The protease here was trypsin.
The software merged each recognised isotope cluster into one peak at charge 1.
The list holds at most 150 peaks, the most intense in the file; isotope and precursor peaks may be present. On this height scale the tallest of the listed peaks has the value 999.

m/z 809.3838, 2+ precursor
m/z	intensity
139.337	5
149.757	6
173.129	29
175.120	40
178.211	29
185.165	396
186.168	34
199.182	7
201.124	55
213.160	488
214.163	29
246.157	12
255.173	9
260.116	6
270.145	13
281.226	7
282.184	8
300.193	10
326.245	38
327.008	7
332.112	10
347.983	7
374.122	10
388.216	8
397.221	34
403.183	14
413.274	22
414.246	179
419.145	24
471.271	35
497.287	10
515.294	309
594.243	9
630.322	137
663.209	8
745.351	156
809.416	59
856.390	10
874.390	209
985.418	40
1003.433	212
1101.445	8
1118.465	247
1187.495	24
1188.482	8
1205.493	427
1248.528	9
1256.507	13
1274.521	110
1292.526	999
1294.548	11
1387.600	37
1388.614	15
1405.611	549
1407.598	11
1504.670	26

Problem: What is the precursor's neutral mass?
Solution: Subtract 1.00728 from the m/z and multiply the result by 2: 1616.753 Da.

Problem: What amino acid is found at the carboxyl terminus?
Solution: R = arginine.

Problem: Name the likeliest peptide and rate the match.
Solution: IVISSDEEDDTPAAR
Match confidence: near certain, 99%

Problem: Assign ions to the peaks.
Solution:
- 173.13: internal IS-CO
- 175.12: y1+
- 185.17: a2+
- 186.17: a2+ isotope
- 201.12: internal IS
- 213.16: b2+
- 214.16: b2+ isotope
- 246.16: y2+
- 270.15: internal TPA
- 282.18: internal VIS-H2O
- 300.19: internal VIS
- 326.25: b3+
- 332.11: internal SDE
- 374.12: internal DEE
- 397.22: y4-NH3+
- 403.18: internal ISSD
- 413.27: b4+
- 414.25: y4+
- 419.15: internal SSDE
- 497.29: y5-H2O+
- 515.29: y5+
- 594.24: y11-H2O++
- 630.32: y6+
- 745.35: y7+
- 874.39: y8+
- 985.42: y9-H2O+
- 1003.43: y9+
- 1118.47: y10+
- 1205.49: y11+
- 1274.52: y12-H2O+
- 1292.53: y12+
- 1387.60: y13-H2O+
- 1388.61: y13-H2O+ isotope
- 1405.61: y13+
- 1504.67: y14+

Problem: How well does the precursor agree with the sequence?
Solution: The calculated m/z equals 809.3838; accordingly, the error equals +0.1 ppm.